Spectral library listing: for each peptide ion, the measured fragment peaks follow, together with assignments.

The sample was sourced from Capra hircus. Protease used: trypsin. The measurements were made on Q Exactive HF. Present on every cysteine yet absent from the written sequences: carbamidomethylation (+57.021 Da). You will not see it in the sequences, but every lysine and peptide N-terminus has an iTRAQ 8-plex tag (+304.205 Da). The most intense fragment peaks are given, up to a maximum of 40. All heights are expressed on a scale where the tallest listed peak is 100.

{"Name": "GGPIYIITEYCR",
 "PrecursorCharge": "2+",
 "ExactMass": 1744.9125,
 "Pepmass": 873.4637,
 "msms": [[1441.720, 100.0], [227.424, 70.8], [175.119, 56.7, "y_1"], [201.181, 52.9], [110.071, 47.9], [136.076, 37.1, "imm(Y)"], [419.252, 36.4, "b_2"], [203.184, 34.0], [362.231, 33.2, "b_1"], [219.193, 31.5], [147.110, 30.7], [498.211, 30.7, "y_3"], [305.211, 27.6, "intact tag"], [145.100, 27.5], [792.453, 26.1, "b_5"], [205.191, 24.8], [629.387, 24.3, "b_4"], [1117.536, 23.7, "y_8"], [548.365, 22.9], [323.218, 20.7], [418.293, 20.4], [1384.689, 19.7, "y_11"], [1327.677, 18.9, "y_10"], [420.234, 18.9], [159.105, 17.7], [318.123, 16.7, "y_2-NH3"], [905.539, 16.4, "b_6"], [221.195, 16.0], [149.117, 15.0], [954.477, 15.0, "y_7"], [139.086, 14.7], [1599.803, 14.5], [1527.752, 14.4], [171.176, 14.3], [728.310, 13.9, "y_5"], [165.118, 13.8], [935.438, 13.7], [764.457, 13.1, "a_5"], [141.092, 12.7], [158.092, 12.4, "y_1-NH3"]]}
Probability: 99%

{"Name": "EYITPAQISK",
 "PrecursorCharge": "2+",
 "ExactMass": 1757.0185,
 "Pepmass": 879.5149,
 "msms": [[434.251, 100.0, "b_1"], [597.314, 75.0, "b_2"], [710.398, 42.4, "b_3"], [201.181, 39.1], [203.184, 32.5], [811.447, 31.6, "b_4"], [297.156, 31.4, "int(PAQ)"], [947.576, 28.7, "y_6"], [538.345, 26.0, "y_2"], [219.192, 24.8], [569.320, 23.5, "a_2"], [451.315, 23.4, "y_1"], [793.436, 21.4, "b_4-H2O"], [147.109, 21.0], [205.190, 18.9], [145.100, 13.4], [221.194, 13.3], [682.405, 13.1, "a_3"], [767.420, 12.6], [305.209, 11.6, "intact tag"], [149.116, 10.6], [141.093, 10.6], [223.201, 10.4], [651.431, 10.1, "y_3"], [1453.816, 9.8], [979.536, 9.7, "b_6"], [139.086, 9.7], [141.103, 9.2], [1048.623, 8.9, "y_7"], [1107.602, 8.7, "b_7"], [406.250, 8.3], [101.071, 8.3, "imm(Q)"], [643.376, 7.6], [227.418, 7.4], [143.107, 7.4], [143.105, 7.3], [398.203, 7.3, "int(TPAQ)"], [159.104, 7.1], [157.097, 6.7], [465.234, 6.1]]}
Probability: 99%

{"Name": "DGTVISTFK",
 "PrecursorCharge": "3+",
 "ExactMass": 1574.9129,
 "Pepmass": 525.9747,
 "msms": [[451.314, 100.0, "y_1"], [578.303, 79.5, "b_3"], [677.372, 65.6, "b_4"], [110.071, 60.8], [560.292, 51.4, "b_3-H2O"], [694.308, 39.8], [201.182, 39.3], [203.183, 37.3], [489.329, 36.1], [181.619, 33.1], [420.237, 31.7, "b_1"], [305.207, 26.7], [147.109, 26.6], [219.193, 25.7], [598.385, 24.2, "y_2"], [136.076, 22.3], [221.195, 22.1], [534.284, 19.2], [205.191, 19.1], [141.093, 18.0], [341.146, 17.8], [477.257, 16.5, "b_2"], [649.382, 15.5, "a_4"], [145.100, 15.1], [153.108, 14.1], [807.399, 14.1], [550.302, 13.0], [201.124, 13.0], [213.088, 12.8], [139.087, 12.6], [227.103, 12.4], [129.103, 12.1], [159.091, 11.5], [786.463, 11.3, "y_4"], [550.395, 11.3], [878.475, 11.3], [488.328, 11.0], [149.117, 10.8], [659.365, 10.8, "b_4-H2O"], [227.413, 10.2]]}
Probability: 99%